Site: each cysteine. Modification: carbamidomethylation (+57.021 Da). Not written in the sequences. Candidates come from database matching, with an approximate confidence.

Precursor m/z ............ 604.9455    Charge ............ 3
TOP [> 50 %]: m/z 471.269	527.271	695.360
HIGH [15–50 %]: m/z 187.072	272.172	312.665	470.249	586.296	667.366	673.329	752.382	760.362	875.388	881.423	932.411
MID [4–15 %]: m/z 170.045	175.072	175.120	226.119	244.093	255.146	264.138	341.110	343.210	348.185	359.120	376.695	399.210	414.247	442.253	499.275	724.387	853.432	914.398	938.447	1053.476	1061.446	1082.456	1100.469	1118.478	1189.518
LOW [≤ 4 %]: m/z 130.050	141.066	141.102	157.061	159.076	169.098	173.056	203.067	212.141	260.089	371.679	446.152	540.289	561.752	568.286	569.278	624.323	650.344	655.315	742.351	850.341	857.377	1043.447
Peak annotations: 527.271 [b_7+]; 695.360 [b_9+]; 471.269 [y_5+]; 586.296 [y_6+]; 673.329 [y_7+]; 932.411 [y_10+]; 752.382 [b_10+]; 760.362 [y_8+]; 667.366 [a_9+]; 312.665 [b_8++]; 881.423 [b_11+]; 187.072 [internal GE]; 875.388 [y_9+]; 272.172 [y_2+]; 470.249 [b_6+]; 1118.478 [y_12+]; 343.210 [y_3+]; 1053.476 [b_13+]; 853.432 [a_11+]; 348.185 [b_9++]; 499.275 [a_7+]; 414.247 [y_4+]; 255.146 [y_2-NH3+]; 442.253 [a_6+]; 1061.446 [y_11+]; 376.695 [b_10++]; 914.398 [y_10-H2O+]; 244.093 [internal GEG]; 264.138 [b_7++]; 724.387 [a_10+]; 938.447 [b_12+]; 226.119 [internal AGP]; 175.120 [y_1+]; 399.210 [b_5+]; 1189.518 [y_13+]; 1100.469 [y_12-H2O+]; 359.120 [internal GEGD]; 175.072 [internal SS]; 624.323 [b_8+]; 159.076 [internal GE-CO]; 173.056 [internal GD]; 169.098 [internal PA]; 260.089 [internal GDS]; 857.377 [y_9-H2O+]; 655.315 [y_7-H2O+]; 157.061 [internal SS-H2O]; 1043.447 [y_11-H2O+]; 203.067 [internal DS]; 141.102 [internal PA-CO]; 742.351 [y_8-H2O+]; 371.679 [y_8-H2O++]; 561.752 [b_14-H2O++]
Matches:
* RGAGGAGPAGEGDSSN(+0.98)GAAPR | 0.99
Theoretical neutral mass: 1811.8147 Da
Precursor mass error: +0.0 ppm
Explained intensity: 95%
Backbone bonds with an ion: 16 of 20
Residues the ladder does not order: R1-G5

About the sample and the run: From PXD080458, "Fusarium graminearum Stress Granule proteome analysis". Organism: Fusarium graminearum. Cleavage enzyme: trypsin. MS instrument: Q Exactive.